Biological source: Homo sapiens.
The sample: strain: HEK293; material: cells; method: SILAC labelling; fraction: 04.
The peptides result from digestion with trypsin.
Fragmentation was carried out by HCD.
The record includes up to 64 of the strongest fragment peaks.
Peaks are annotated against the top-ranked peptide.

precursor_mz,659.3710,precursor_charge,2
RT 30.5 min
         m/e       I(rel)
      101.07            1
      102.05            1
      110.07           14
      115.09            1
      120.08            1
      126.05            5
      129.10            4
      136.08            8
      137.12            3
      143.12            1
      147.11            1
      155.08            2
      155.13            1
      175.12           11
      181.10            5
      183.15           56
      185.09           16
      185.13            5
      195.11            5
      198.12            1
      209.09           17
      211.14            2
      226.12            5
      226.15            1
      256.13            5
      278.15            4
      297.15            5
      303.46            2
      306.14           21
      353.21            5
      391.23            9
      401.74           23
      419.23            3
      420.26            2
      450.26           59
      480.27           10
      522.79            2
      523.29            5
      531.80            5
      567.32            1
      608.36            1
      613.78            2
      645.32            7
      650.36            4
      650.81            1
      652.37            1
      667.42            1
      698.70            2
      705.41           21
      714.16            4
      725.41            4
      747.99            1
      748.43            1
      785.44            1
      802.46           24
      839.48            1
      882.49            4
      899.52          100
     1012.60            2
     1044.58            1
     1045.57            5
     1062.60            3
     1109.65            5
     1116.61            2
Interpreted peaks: 175.12 (y1 +R), 480.27 (y4 +PAH), 608.36 (y5 +K), 705.41 (y6 +P), 353.21 (y6^2+), 802.46 (y7 +P), 401.74 (y7^2+), 899.52 (y8 +P), 450.26 (y8^2+), 1012.60 (y9 +I), 1109.65 (y10 +P), 209.09 (b2 +(pyro)-QP), 306.14 (b3 +P), 419.23 (b4 +I), 785.44 (y7-NH3), 882.49 (y8-NH3), 181.10 (a2), 278.15 (a3), 391.23 (a4), 183.15 (internal PI-CO), 195.11 (internal PP), 211.14 (internal PI), 226.15 (internal PK), 420.26 (internal PPPK), 101.07 (imm Q), 110.07 (imm H)
Potential peptides: {"(pyro)-QPPIPPPKPAHR": "99%"}
Elemental formula: C62H96N18O14 | Share of listed intensity explained: 77% | Backbone bonds with an ion: 8 of 11 | Organism: Homo sapiens | Precursor neutral mass: 1316.727 Da | Order not fixed by the main ion series: Q1-P2, P9-H11